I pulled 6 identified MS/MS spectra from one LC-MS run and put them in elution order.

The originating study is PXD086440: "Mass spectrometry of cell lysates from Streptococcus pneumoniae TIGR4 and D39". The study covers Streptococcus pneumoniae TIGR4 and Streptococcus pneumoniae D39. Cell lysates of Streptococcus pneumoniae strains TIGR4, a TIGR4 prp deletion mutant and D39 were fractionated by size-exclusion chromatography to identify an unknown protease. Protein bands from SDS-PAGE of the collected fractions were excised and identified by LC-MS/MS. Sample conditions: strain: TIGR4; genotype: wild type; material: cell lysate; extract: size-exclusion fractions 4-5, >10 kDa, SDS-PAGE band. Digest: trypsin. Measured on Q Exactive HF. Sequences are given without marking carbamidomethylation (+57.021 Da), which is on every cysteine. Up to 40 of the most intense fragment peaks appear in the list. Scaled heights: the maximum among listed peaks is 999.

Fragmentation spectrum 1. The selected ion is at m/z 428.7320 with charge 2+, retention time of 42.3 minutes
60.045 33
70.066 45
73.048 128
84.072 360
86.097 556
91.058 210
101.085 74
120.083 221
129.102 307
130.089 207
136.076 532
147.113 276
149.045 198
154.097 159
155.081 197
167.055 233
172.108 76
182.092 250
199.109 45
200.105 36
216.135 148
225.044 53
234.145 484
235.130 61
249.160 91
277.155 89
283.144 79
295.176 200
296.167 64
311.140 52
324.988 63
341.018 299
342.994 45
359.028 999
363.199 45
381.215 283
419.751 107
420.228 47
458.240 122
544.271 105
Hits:
1) QALYFSK - 99%
Elemental formula: C41H61N9O11
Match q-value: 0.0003
Source protein: 6-phosphogluconate dehydrogenase, decarboxylating (gnd, A0A0H2ZLA5)
Location: 327-333
Fragment annotation: 60.045 (imm(S)) | 86.097 (imm(L/I)) | 120.083 (imm(F)) | 129.102 (y1-18) | 130.089 (y1-17) | 136.076 (imm(Y)) | 147.113 (y1) | 172.108 (a2) | 182.092 (b2-18) | 200.105 (b2) | 216.135 (y2-18) | 234.145 (y2) | 249.160 (int LY-28) | 277.155 (int LY) | 283.144 (int YF-28) | 295.176 (b3-18) | 311.140 (int YF) | 363.199 (y3-18) | 381.215 (y3) | 458.240 (b4-18) | 544.271 (y4)

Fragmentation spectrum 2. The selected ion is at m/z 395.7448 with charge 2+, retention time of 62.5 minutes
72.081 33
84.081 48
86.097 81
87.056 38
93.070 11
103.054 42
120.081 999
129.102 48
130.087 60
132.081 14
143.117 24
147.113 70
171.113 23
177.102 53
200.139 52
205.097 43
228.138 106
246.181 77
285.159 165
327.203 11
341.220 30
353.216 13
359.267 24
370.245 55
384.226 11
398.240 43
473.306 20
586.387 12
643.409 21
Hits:
1) FGLNIVK - 99%
Elemental formula: C38H63N9O9
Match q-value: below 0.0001
Source protein: GMP synthase [glutamine-hydrolyzing] (guaA, Q04JQ8)
Location: 279-285
Fragment annotation: 72.081 (imm(V)) | 84.081 (imm(K-17)) | 86.097 (imm(L/I)) | 87.056 (imm(N)) | 120.081 (imm(F)) | 129.102 (y1-18) | 130.087 (y1-17) | 143.117 (int GL-28) | 147.113 (y1) | 171.113 (int GL) | 177.102 (a2) | 205.097 (b2) | 246.181 (y2) | 327.203 (int NIV) | 341.220 (int LNI) | 359.267 (y3) | 398.240 (int GLNI) | 473.306 (y4) | 586.387 (y5) | 643.409 (y6)

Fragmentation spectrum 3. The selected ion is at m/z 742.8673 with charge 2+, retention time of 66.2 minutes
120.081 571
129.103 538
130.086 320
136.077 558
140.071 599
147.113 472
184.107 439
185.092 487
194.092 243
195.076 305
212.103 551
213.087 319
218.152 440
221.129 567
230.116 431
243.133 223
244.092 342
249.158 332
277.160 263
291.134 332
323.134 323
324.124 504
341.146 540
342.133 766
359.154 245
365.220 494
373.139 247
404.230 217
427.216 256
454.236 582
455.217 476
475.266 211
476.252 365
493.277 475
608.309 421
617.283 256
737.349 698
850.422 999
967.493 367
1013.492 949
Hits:
1) QTELYLEDQFAK - 99%
Elemental formula: C67H101N15O23
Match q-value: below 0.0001
Source protein: Immunoglobulin A1 protease (iga, Q97QP7)
Location: 1299-1310
Fragment annotation: 120.081 (imm(F)) | 129.103 (y1-18) | 130.086 (y1-17) | 136.077 (imm(Y)) | 147.113 (y1) | 212.103 (b2-18) | 213.087 (b2-17) | 218.152 (y2) | 230.116 (b2) | 243.133 (int EL) | 244.092 (int DQ) | 341.146 (b3-18) | 342.133 (b3-17) | 359.154 (b3) | 365.220 (y3) | 373.139 (int EDQ) | 454.236 (b4-18) | 455.217 (b4-17) | 475.266 (y4-18) | 476.252 (y4-17) | 493.277 (y4) | 608.309 (y5) | 617.283 (b5-18) | 737.349 (y6) | 850.422 (y7) | 1013.492 (y8)

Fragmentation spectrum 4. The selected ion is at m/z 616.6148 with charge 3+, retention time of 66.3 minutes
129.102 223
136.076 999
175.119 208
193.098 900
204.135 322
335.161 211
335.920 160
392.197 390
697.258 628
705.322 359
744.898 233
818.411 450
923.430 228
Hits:
1) GYPTDMDHIISPEGMGK - 90%
Elemental formula: C79H122N20O27S2
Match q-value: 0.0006
Source protein: UPF0371 protein SPD_0310 (SPD_0310, Q04MC1)
Location: 145-161
Fragment annotation: 129.102 (y1-18) | 136.076 (imm(Y)) | 193.098 (a2) | 204.135 (y2) | 392.197 (y4) | 697.258 (int PTDMDH) | 705.322 (y7) | 818.411 (y8)

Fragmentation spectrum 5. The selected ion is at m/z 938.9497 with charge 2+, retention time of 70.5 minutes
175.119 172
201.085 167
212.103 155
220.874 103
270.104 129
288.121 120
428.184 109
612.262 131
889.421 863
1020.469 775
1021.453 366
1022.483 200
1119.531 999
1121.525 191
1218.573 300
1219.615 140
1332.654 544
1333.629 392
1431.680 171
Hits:
1) ASAESVNVVMPYYGYAR - 90%
Elemental formula: C84H125N21O26S
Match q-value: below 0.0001
Source protein: Ribose-phosphate pyrophosphokinase 1 (prs1, P65239)
Location: 82-98
Fragment annotation: 175.119 (y1) | 212.103 (b3-18) | 288.121 (int SAE) | 428.184 (b5-18) | 889.421 (y7) | 1020.469 (y8) | 1119.531 (y9) | 1218.573 (y10) | 1332.654 (y11)

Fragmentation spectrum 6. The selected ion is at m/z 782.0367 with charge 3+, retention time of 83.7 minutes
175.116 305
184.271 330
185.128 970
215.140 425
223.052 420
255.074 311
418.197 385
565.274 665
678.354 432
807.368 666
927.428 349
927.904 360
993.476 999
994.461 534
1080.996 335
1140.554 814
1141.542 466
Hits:
1) IALESEGDM[+15.9949]NKFWEIFNER - 90%
Elemental formula: C104H154N26O34S
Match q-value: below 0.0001
Source protein: Anaerobic ribonucleoside-triphosphate reductase (nrdD, A0A0H2ZR20)
Location: 431-449
Fragment annotation: 175.116 (y1) | 185.128 (b2) | 418.197 (y3) | 565.274 (y4) | 678.354 (y5) | 993.476 (y7) | 1140.554 (y8)